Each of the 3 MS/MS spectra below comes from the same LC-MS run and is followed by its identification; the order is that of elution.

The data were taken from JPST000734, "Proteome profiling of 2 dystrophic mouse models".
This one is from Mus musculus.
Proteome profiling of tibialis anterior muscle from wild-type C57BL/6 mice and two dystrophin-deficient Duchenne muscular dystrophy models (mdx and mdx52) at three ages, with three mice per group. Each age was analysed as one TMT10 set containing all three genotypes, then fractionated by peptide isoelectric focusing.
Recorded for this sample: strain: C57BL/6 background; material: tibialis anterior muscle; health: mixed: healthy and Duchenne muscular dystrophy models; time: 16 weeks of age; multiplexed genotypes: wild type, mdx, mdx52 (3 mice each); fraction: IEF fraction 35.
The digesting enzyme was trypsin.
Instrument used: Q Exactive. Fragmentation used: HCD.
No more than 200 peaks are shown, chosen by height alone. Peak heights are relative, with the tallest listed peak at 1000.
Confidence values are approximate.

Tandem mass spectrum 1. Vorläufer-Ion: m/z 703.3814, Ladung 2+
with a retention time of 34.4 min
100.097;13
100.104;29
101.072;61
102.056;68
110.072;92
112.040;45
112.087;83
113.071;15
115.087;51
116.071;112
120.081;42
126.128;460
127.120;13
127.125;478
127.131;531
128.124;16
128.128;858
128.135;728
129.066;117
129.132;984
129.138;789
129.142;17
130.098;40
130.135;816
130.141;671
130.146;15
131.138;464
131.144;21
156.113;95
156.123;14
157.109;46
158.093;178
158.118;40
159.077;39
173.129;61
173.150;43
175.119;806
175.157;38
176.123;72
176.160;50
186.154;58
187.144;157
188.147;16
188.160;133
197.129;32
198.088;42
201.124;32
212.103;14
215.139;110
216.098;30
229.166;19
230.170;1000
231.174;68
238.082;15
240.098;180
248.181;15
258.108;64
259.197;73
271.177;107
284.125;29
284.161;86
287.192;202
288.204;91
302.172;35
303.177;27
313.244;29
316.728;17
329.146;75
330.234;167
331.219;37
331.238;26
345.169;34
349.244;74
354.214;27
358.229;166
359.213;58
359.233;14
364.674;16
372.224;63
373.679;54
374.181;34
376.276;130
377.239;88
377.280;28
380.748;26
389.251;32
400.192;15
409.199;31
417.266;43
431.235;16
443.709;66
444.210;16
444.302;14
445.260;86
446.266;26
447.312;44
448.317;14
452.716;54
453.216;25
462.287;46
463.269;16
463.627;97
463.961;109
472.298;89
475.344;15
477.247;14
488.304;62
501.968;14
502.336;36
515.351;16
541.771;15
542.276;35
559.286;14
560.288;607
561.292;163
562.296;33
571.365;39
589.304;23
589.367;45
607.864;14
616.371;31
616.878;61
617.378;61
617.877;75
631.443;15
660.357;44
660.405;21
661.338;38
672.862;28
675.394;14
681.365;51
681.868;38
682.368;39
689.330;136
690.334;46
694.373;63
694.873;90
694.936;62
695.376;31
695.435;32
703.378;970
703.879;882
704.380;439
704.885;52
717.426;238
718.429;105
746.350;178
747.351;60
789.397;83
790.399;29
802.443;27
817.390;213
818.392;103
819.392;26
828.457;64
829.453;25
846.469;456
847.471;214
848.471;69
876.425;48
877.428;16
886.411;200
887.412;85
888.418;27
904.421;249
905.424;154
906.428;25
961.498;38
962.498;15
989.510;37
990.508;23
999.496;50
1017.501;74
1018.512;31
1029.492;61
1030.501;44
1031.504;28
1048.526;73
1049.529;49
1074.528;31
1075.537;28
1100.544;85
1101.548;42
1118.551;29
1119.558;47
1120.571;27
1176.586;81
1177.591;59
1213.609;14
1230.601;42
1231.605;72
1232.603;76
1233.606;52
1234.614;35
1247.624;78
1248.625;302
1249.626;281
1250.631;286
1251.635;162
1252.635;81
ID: (+229.16)-GASDEGASLTLR
Confidence: 0.99
Alternatives: none found
Calculated mass: 1404.7412 Da; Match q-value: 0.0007; Protein's organism: Mus musculus
Ion assignments:
* 175.119 = y1
* 288.204 = y2
* 389.251 = y3
* 502.336 = y4
* 589.367 = y5
* 660.405 = y6
* 717.426 = y7
* 359.213 = y7++
* 846.469 = y8
* 961.498 = y9
* 1048.526 = y10
* 1119.558 = y11
* 287.192 = b1
* 358.229 = b2
* 445.260 = b3
* 560.288 = b4
* 689.330 = b5
* 746.350 = b6
* 817.390 = b7
* 904.421 = b8
* 1017.501 = b9
* 1118.551 = b10
* 157.109 = y1-H2O
* 158.093 = y1-NH3
* 271.177 = y2-NH3
* 372.224 = y3-NH3
* 828.457 = y8-H2O
* 542.276 = b4-H2O
* 886.411 = b8-H2O
* 999.496 = b9-H2O
* 1100.544 = b10-H2O
* 259.197 = a1
* 330.234 = a2
* 417.266 = a3
* 661.338 = a5
* 789.397 = a7
* 876.425 = a8
* 989.510 = a9
* 694.373 = precursor-H2O++
* 703.378 = precursor++
* 101.072 = int(GA-CO)
* 129.066 = int(GA)
* 159.077 = int(AS)
* 173.129 = int(SL-CO)
* 187.144 = int(LT-CO)
* 197.129 = int(LT-H2O)
* 198.088 = int(GAS-H2O)
* 201.124 = int(SL)
* 215.139 = int(LT)
* 216.098 = int(GAS)
* 240.098 = int(EGA-H2O)
* 258.108 = int(EGA)
* 284.161 = int(SLT-H2O)
* 302.172 = int(SLT)
* 102.056 = imm. E
* 112.087 = imm. R-NH3
* 230.170 = tag ion
* 126.128 = reporter ion
* 127.120 = reporter ion
* 127.125 = reporter ion
* 127.131 = reporter ion
* 128.124 = reporter ion
* 128.128 = reporter ion
* 128.135 = reporter ion
* 129.132 = reporter ion
* 129.138 = reporter ion
* 129.142 = reporter ion
* 130.135 = reporter ion
* 130.141 = reporter ion
* 130.146 = reporter ion
* 131.138 = reporter ion
* 131.144 = reporter ion
* 176.123 = y1 iso1
* 188.147 = int(LT-CO) iso1
* 231.174 = tag ion iso1
* 331.238 = a2 iso1
* 359.233 = b2 iso1
* 446.266 = b3 iso1
* 561.292 = b4 iso1
* 562.296 = b4 iso2
* 690.334 = b5 iso1
* 694.873 = precursor-H2O++ iso1
* 695.376 = precursor-H2O++ iso2
* 703.879 = precursor++ iso1
* 704.380 = precursor++ iso2
* 704.885 = precursor++ iso3
* 718.429 = y7 iso1
* 747.351 = b6 iso1
* 790.399 = a7 iso1
* 818.392 = b7 iso1
* 819.392 = b7 iso2
* 847.471 = y8 iso1
* 848.471 = y8 iso2
* 877.428 = a8 iso1
* 887.412 = b8-H2O iso1
* 888.418 = b8-H2O iso2
* 905.424 = b8 iso1
* 906.428 = b8 iso2
* 962.498 = y9 iso1
* 990.508 = a9 iso1
* 1018.512 = b9 iso1
* 1049.529 = y10 iso1
* 1101.548 = b10-H2O iso1

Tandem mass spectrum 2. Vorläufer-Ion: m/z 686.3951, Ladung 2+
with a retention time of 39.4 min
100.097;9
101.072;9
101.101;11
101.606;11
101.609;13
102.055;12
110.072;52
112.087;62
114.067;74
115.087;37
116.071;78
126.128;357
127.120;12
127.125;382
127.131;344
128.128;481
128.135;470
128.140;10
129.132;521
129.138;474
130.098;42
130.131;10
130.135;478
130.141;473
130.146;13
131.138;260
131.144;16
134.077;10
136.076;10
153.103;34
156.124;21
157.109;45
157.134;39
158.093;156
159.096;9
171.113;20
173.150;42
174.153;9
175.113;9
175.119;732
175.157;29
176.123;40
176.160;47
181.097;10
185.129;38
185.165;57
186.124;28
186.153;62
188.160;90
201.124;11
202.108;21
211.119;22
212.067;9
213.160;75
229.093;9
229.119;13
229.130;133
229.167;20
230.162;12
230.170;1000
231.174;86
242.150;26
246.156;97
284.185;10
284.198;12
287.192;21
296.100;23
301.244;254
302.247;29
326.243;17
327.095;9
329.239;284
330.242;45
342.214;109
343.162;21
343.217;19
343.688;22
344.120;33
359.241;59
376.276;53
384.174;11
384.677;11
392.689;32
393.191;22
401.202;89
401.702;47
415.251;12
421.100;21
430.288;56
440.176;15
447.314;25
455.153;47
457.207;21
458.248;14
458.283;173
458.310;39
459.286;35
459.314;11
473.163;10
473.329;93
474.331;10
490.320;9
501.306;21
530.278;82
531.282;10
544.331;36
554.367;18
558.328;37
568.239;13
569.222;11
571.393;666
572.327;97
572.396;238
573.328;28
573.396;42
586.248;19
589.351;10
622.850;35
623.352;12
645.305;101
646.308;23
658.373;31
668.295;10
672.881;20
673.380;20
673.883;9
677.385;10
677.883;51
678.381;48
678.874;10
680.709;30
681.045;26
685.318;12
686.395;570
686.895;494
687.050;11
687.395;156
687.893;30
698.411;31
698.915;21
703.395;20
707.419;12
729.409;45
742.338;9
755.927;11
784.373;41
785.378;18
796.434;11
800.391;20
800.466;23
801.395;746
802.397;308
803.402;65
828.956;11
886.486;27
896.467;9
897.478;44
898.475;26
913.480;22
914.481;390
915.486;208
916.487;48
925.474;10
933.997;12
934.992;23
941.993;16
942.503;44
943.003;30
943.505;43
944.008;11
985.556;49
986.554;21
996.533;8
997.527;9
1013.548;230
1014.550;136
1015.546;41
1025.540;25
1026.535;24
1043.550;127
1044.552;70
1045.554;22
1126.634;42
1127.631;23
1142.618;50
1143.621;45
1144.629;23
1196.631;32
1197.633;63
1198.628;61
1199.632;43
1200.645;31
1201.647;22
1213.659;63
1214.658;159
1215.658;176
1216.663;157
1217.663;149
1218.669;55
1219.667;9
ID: (+229.16)-VENNDLVIAR
Confidence: 0.99
Alternatives: none found
Calculated mass: 1370.7721 Da; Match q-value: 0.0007; Protein's organism: Mus musculus
Ion assignments:
* 175.119 = y1
* 246.156 = y2
* 359.241 = y3
* 458.310 = y4
* 571.393 = y5
* 800.466 = y7
* 1043.550 = y9
* 329.239 = b1
* 458.283 = b2
* 572.327 = b3
* 801.395 = b5
* 914.481 = b6
* 1013.548 = b7
* 1126.634 = b8
* 157.109 = y1-H2O
* 158.093 = y1-NH3
* 229.130 = y2-NH3
* 342.214 = y3-NH3
* 554.367 = y5-NH3
* 897.478 = y8-NH3
* 1025.540 = y9-H2O
* 784.373 = b5-NH3
* 896.467 = b6-H2O
* 301.244 = a1
* 430.288 = a2
* 544.331 = a3
* 886.486 = a6
* 985.556 = a7
* 677.385 = precursor-H2O++
* 677.883 = precursor-NH3++
* 686.395 = precursor++
* 157.134 = int(IA-CO)
* 185.129 = int(IA)
* 185.165 = int(LV-CO)
* 201.124 = int(DL-CO)
* 213.160 = int(LV)
* 229.093 = int(NN)
* 229.119 = int(DL)
* 284.198 = int(VIA)
* 326.243 = int(LVI)
* 343.162 = int(NDL)
* 344.120 = int(NND)
* 457.207 = int(NNDL)
* 473.163 = int(ENND)
* 102.055 = imm. E
* 112.087 = imm. R-NH3
* 230.170 = tag ion
* 126.128 = reporter ion
* 127.120 = reporter ion
* 127.125 = reporter ion
* 127.131 = reporter ion
* 128.128 = reporter ion
* 128.135 = reporter ion
* 128.140 = reporter ion
* 129.132 = reporter ion
* 129.138 = reporter ion
* 130.131 = reporter ion
* 130.135 = reporter ion
* 130.141 = reporter ion
* 130.146 = reporter ion
* 131.138 = reporter ion
* 131.144 = reporter ion
* 159.096 = y1-NH3 iso1
* 176.123 = y1 iso1
* 231.174 = tag ion iso1
* 302.247 = a1 iso1
* 330.242 = b1 iso1
* 343.217 = y3-NH3 iso1
* 459.286 = b2 iso1
* 459.314 = y4 iso1
* 572.396 = y5 iso1
* 573.328 = b3 iso1
* 573.396 = y5 iso2
* 678.381 = precursor-NH3++ iso1
* 686.895 = precursor++ iso1
* 687.395 = precursor++ iso2
* 687.893 = precursor++ iso3
* 785.378 = b5-NH3 iso1
* 802.397 = b5 iso1
* 803.402 = b5 iso2
* 898.475 = y8-NH3 iso1
* 915.486 = b6 iso1
* 916.487 = b6 iso2
* 986.554 = a7 iso1
* 1014.550 = b7 iso1
* 1015.546 = b7 iso2
* 1026.535 = y9-H2O iso1
* 1044.552 = y9 iso1
* 1045.554 = y9 iso2
* 1127.631 = b8 iso1

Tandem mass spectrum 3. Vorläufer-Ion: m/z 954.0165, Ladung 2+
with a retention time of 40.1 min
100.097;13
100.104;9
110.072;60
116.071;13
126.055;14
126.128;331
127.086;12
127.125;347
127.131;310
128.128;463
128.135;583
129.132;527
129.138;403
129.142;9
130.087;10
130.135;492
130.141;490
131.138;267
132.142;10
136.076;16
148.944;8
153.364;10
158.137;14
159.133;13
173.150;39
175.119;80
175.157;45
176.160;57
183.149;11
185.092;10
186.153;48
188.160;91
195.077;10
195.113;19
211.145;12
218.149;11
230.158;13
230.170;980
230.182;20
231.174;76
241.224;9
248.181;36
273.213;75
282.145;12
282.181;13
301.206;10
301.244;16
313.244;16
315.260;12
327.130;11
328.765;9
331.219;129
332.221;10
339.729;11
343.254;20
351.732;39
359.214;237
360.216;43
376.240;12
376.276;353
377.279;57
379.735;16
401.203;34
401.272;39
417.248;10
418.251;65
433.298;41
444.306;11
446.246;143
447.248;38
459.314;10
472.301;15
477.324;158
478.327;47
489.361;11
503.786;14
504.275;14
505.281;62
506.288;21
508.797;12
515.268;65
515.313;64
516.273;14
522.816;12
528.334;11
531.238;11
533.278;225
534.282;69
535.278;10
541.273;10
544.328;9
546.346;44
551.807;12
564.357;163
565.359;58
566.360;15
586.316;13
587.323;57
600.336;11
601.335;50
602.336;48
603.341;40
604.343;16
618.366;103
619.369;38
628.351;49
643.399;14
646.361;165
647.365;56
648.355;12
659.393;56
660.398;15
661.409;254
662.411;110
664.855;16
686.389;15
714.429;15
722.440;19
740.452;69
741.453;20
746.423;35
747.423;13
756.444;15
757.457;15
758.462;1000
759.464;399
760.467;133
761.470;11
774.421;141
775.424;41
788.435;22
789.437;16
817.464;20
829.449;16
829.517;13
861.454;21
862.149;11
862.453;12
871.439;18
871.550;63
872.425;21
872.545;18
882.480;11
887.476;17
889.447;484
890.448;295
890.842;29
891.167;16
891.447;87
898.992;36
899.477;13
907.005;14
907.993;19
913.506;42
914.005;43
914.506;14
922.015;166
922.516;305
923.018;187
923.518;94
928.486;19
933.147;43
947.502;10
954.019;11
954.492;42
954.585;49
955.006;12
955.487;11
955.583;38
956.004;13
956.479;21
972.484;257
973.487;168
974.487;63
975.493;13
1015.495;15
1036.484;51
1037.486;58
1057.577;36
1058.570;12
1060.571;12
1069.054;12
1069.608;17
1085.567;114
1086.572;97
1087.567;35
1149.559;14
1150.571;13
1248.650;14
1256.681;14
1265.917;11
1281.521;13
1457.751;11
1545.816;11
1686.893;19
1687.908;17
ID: (+229.16)-ESSLQDM(+15.99)LPPSTK(+229.16)
Confidence: 0.99
Alternatives: none found
Calculated mass: 1906.0123 Da; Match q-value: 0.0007
Ion assignments:
* 376.276 = y1
* 477.324 = y2
* 564.357 = y3
* 661.409 = y4
* 758.462 = y5
* 871.550 = y6
* 359.214 = b1
* 446.246 = b2
* 533.278 = b3
* 646.361 = b4
* 774.421 = b5
* 889.447 = b6
* 1036.484 = b7
* 1149.559 = b8
* 459.314 = y2-H2O
* 546.346 = y3-H2O
* 643.399 = y4-H2O
* 740.452 = y5-H2O
* 954.585 = y7-CH4SO
* 1069.608 = y8-CH4SO
* 515.268 = b3-H2O
* 628.351 = b4-H2O
* 871.439 = b6-H2O
* 872.425 = b6-NH3
* 972.484 = b7-CH4SO
* 1085.567 = b8-CH4SO
* 331.219 = a1
* 418.251 = a2
* 505.281 = a3
* 618.366 = a4
* 746.423 = a5
* 861.454 = a6
* 922.015 = precursor-CH4SO++
* 954.019 = precursor++
* 183.149 = int(LP-CO)
* 185.092 = int(PS)
* 195.113 = int(PP)
* 211.145 = int(LP)
* 282.145 = int(PPS)
* 230.170 = tag ion
* 126.128 = reporter ion
* 127.125 = reporter ion
* 127.131 = reporter ion
* 128.128 = reporter ion
* 128.135 = reporter ion
* 129.132 = reporter ion
* 129.138 = reporter ion
* 129.142 = reporter ion
* 130.135 = reporter ion
* 130.141 = reporter ion
* 131.138 = reporter ion
* 132.142 = reporter ion iso1
* 231.174 = tag ion iso1
* 332.221 = a1 iso1
* 360.216 = b1 iso1
* 377.279 = y1 iso1
* 447.248 = b2 iso1
* 478.327 = y2 iso1
* 506.288 = a3 iso1
* 516.273 = b3-H2O iso1
* 534.282 = b3 iso1
* 565.359 = y3 iso1
* 566.360 = y3 iso2
* 619.369 = a4 iso1
* 647.365 = b4 iso1
* 662.411 = y4 iso1
* 741.453 = y5-H2O iso1
* 747.423 = a5 iso1
* 759.464 = y5 iso1
* 760.467 = y5 iso2
* 761.470 = y5 iso3
* 775.424 = b5 iso1
* 862.453 = a6 iso1
* 890.448 = b6 iso1
* 891.447 = b6 iso2
* 922.516 = precursor-CH4SO++ iso1
* 923.018 = precursor-CH4SO++ iso2
* 923.518 = precursor-CH4SO++ iso3
* 955.583 = y7-CH4SO iso1
* 973.487 = b7-CH4SO iso1
* 974.487 = b7-CH4SO iso2
* 975.493 = b7-CH4SO iso3
* 1037.486 = b7 iso1
* 1086.572 = b8-CH4SO iso1
* 1087.567 = b8-CH4SO iso2
* 1150.571 = b8 iso1